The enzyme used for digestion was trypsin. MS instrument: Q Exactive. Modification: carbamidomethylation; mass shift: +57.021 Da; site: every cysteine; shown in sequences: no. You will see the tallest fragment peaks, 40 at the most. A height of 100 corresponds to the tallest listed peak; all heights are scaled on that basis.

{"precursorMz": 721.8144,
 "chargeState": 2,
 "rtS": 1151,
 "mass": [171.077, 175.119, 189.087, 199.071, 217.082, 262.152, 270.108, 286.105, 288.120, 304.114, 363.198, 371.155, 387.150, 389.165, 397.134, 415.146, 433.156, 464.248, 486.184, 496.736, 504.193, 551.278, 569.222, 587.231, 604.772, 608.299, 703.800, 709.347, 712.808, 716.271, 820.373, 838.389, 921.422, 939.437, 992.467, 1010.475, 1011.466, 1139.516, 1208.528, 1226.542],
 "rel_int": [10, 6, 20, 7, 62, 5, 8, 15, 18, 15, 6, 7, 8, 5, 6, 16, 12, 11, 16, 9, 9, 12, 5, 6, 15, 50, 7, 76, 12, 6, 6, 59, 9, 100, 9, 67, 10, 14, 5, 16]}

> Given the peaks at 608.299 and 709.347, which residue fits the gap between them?
The step is 101.048; threonine (T) has residue mass 101.048 and matches it.

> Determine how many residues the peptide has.
The peptide is 14 residues long.

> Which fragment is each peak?
175.119 [y(1)] | 262.152 [y(2)] | 363.198 [y(3)] | 464.248 [y(4)] | 551.278 [y(5)] | 608.299 [y(6)] | 709.347 [y(7)] | 838.389 [y(8)] | 939.437 [y(9)] | 1010.475 [y(10)] | 1139.516 [y(11)] | 1226.542 [y(12)] | 217.082 [b(2)] | 304.114 [b(3)] | 433.156 [b(4)] | 504.193 [b(5)] | 820.373 [y(8)-H2O] | 921.422 [y(9)-H2O] | 992.467 [y(10)-H2O] | 496.736 [y(10)-H2O^2] | 1208.528 [y(12)-H2O] | 604.772 [y(12)-H2O^2] | 199.071 [b(2)-H2O] | 286.105 [b(3)-H2O] | 415.146 [b(4)-H2O] | 486.184 [b(5)-H2O] | 587.231 [b(6)-H2O] | 716.271 [b(7)-H2O] | 189.087 [a(2)] | 712.808 [prec-H2O^2] | 270.108 [int(SEA-H2O)] | 288.120 [int(SEA)] | 389.165 [int(SEAT)]

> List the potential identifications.
TDSEATETGSTTSR, 99%

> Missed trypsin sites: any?
There are none.

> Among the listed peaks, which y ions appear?
y1, y2, y3, y4, y5, y6, y7, y8, y9, y10, y11 and y12.

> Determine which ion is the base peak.
The ion y(9) accounts for m/z 939.437: the last 9 residues (TETGSTTSR), charge 1+.